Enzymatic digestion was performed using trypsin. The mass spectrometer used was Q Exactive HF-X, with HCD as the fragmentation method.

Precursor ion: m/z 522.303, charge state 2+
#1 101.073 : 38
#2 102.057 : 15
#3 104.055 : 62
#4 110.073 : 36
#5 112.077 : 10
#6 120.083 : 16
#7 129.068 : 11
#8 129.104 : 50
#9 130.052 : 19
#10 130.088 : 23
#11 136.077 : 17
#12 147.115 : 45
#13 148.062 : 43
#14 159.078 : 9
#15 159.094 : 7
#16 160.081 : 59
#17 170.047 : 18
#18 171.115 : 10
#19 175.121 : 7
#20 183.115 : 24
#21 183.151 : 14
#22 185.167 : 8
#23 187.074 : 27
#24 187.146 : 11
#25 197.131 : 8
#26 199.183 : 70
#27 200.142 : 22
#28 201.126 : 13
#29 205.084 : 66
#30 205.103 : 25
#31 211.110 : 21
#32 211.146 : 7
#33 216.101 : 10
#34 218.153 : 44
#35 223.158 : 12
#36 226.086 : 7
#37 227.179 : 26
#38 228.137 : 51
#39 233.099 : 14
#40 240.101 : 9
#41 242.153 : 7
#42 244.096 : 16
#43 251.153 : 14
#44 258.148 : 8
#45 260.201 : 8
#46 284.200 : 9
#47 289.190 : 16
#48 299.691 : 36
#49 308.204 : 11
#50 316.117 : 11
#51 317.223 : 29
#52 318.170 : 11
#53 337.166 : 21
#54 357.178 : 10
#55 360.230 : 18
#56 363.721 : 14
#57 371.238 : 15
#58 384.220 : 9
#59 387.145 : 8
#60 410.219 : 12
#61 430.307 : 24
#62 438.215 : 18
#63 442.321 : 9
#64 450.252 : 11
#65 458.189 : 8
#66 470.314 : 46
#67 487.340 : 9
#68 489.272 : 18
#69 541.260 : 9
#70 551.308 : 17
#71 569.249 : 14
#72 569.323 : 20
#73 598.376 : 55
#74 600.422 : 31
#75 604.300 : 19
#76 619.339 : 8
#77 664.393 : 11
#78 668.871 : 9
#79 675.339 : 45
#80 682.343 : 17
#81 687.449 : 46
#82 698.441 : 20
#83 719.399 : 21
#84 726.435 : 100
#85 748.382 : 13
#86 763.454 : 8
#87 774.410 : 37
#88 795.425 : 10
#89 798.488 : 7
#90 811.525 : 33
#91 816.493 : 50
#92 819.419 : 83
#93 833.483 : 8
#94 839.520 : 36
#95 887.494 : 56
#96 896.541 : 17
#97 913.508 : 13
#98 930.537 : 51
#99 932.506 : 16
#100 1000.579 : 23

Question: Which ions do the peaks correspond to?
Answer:
y1 +E: 148.06
y2 +G: 205.08
y3 +L: 318.17
y7: 774.41
y8 +L: 887.49
b4: 470.31
b5 +Q: 598.38
b5++: 299.69
b6 +Q: 726.44
b6++: 363.72
b7 +L: 839.52
b8 +G: 896.54
y1-H2O: 130.05
y2-H2O: 187.07
a4: 442.32
a6: 698.44
a7: 811.53
imm Q: 101.07
imm E: 102.06

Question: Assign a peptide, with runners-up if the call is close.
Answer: RLTVQQLGE
Estimated probability: 0.99
Other contenders: nothing close
Likely co-fragmented peptide: INESGIIVAK [z=2] - y1 147.12, y2 218.15, b2 228.14, y3 317.22, b3 357.18, y4 430.31, y7 687.45, y8 816.49, y9 930.54